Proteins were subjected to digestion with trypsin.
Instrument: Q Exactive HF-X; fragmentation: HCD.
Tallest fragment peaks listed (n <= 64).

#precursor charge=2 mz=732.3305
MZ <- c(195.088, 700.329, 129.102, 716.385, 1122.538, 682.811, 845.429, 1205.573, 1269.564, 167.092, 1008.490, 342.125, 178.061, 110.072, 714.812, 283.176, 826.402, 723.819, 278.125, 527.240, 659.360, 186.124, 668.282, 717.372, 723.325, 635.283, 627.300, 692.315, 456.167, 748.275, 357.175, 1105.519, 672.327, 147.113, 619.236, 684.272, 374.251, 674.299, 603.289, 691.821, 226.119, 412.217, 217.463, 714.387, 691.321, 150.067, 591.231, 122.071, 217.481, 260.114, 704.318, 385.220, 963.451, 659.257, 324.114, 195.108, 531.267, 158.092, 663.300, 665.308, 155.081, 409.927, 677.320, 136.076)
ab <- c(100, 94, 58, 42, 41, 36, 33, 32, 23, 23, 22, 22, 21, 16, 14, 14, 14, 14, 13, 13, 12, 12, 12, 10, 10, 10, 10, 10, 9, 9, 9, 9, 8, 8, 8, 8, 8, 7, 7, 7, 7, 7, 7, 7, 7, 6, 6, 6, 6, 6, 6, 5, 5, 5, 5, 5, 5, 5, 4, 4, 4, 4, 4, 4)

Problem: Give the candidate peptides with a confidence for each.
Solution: GHM(+15.99)NYEGPGMARK [99%]

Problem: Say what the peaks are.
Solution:
y1	147.11
y3	374.25
y6	659.36
y7	716.39
y8	845.43
y9	1008.49
y10	1122.54
y11	1269.56
y11^2	635.28
b2	195.09
b3	342.13
b4	456.17
b5	619.24
b6	748.28
y1-H2O	129.10
y10-NH3	1105.52
y11-CH4SO	1205.57
y11-CH4SO^2	603.29
b3-CH4SO	278.13
b3-H2O	324.11
b6-CH4SO	684.27
a2	167.09
a5	591.23
parent-CH4SO^2	700.33
parent-H2O^2	723.33
parent-NH3^2	723.82
int GP	155.08
immonium H	110.07
immonium Y	136.08